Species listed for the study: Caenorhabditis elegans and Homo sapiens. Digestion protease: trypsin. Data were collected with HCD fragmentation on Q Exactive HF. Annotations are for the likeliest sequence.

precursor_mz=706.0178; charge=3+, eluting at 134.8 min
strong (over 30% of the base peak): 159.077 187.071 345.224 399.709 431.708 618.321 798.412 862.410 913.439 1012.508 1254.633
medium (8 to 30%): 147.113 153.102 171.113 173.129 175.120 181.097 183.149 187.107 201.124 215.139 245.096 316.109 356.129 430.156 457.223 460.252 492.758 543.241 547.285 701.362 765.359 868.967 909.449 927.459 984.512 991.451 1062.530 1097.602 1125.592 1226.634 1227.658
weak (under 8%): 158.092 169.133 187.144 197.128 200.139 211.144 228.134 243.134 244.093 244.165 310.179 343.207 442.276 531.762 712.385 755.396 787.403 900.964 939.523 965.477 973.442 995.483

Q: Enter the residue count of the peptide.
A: It contains 19 residues.

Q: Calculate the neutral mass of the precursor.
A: Mass (neutral) 2115.032 Da, computed as (m/z − 1.00728) × 3.

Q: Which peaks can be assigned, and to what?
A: [(175.120, "y(1) +R"), (345.224, "y(3) +GL"), (460.252, "y(4) +D"), (547.285, "y(5) +S"), (618.321, "y(6) +A"), (765.359, "y(7) +M[Oxidation]"), (862.410, "y(8) +P"), (431.708, "y(8)++"), (991.451, "y(9) +E"), (787.403, "y(14)++"), (900.964, "y(16)++ +NL"), (187.071, "b(2) +DA"), (430.156, "b(4) +EN"), (543.241, "b(5) +L"), (798.412, "b(7) +VR"), (399.709, "b(7)++"), (913.439, "b(8) +D"), (457.223, "b(8)++"), (1012.508, "b(9) +V"), (1125.592, "b(10) +I"), (1254.633, "b(11) +E"), (158.092, "y(1)-NH3"), (701.362, "y(7)-CH4SO"), (927.459, "y(9)-CH4SO"), (973.442, "y(9)-H2O"), (868.967, "y(16)-CH4SO++"), (995.483, "b(9)-NH3"), (159.077, "a(2)"), (984.512, "a(9)"), (1097.602, "a(10)"), (1226.634, "a(11)"), (171.113, "internal GL"), (200.139, "internal NL-CO"), (215.139, "internal IE-CO"), (228.134, "internal NL"), (243.134, "internal IE"), (244.093, "internal EN"), (245.096, "internal PM[Oxidation]")]

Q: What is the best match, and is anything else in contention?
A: DAENLVRDVIEPM[Oxidation]ASDGLR (99%)

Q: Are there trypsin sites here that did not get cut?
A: Missed cleavage count: 1; located after R7.

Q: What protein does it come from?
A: Calcium-transporting ATPase (mca-3, O76832, Caenorhabditis elegans), residues 585 to 603.